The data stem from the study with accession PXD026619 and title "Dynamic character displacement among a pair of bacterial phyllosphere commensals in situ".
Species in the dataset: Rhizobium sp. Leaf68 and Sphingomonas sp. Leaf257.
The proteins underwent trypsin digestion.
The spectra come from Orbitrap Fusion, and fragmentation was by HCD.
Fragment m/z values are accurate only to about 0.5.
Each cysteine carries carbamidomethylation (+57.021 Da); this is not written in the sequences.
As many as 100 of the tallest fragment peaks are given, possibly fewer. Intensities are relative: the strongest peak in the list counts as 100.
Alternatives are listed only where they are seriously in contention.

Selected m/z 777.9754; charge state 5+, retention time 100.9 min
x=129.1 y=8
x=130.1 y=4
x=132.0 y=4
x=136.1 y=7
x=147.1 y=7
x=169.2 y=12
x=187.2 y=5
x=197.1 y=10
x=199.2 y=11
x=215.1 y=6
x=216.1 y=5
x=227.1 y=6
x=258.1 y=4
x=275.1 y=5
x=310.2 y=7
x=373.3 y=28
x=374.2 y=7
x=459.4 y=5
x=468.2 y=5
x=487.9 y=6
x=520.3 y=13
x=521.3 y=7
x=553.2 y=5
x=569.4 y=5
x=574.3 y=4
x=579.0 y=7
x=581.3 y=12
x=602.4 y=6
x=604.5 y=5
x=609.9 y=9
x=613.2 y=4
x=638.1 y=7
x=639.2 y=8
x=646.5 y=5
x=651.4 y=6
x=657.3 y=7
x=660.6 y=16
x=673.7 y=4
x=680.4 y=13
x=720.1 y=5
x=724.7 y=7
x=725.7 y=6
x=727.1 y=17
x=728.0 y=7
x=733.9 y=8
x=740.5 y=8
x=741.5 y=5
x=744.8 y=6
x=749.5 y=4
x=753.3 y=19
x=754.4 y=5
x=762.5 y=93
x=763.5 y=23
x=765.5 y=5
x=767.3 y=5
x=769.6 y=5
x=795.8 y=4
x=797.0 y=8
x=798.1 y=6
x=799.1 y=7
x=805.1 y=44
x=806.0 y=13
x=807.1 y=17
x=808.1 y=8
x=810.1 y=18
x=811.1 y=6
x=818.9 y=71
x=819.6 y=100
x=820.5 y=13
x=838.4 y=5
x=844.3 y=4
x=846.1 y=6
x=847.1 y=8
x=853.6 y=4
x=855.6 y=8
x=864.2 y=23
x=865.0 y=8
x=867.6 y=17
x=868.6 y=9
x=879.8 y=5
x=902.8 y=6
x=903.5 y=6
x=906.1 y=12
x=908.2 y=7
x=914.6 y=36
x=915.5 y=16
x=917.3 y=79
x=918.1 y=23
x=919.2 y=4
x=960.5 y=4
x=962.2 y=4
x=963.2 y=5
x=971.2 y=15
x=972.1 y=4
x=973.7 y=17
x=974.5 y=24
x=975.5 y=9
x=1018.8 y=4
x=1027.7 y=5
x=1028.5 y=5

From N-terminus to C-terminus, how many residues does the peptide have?
35 residues long.

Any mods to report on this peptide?
No.

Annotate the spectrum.
| m/z | ion |
|---|---|
| 147.1 | y1 |
| 373.3 | y3 |
| 520.3 | y4 |
| 657.3 | y5 |
| 974.5 | y8 |
| 727.1 | y12^2 |
| 807.1 | y13^2 |
| 864.2 | y14^2 |
| 914.6 | y15^2 |
| 971.2 | y16^2 |
| 468.2 | b5 |
| 581.3 | b6 |
| 680.4 | b7 |
| 767.3 | b8 |
| 838.4 | b9 |
| 609.9 | b12^2 |
| 660.6 | b13^2 |
| 762.5 | b15^2 |
| 818.9 | b16^2 |
| 867.6 | b17^2 |
| 917.3 | b18^2 |
| 973.7 | b19^2 |
| 136.1 | immonium Y |
| 374.2 | y3+i |
| 975.5 | y8+i |

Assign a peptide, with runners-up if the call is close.
AGSDHLVSAWGHTFGLPVLITNCSNNYGPYHFPEK
Confidence in the match: confident

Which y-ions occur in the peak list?
y1, y3, y4, y5, y8, y12, y13, y14, y15 and y16.

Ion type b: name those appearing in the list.
b5, b6, b7, b8, b9, b12, b13, b15, b16, b17, b18 and b19.

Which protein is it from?
dTDP-glucose 4,6-dehydratase (NS258_16405, A0A147J4P0, Sphingomonas sanguinis), residues 163 to 197; number of other genes with the same peptide: 1.

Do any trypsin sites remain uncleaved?
Missed sites: 0.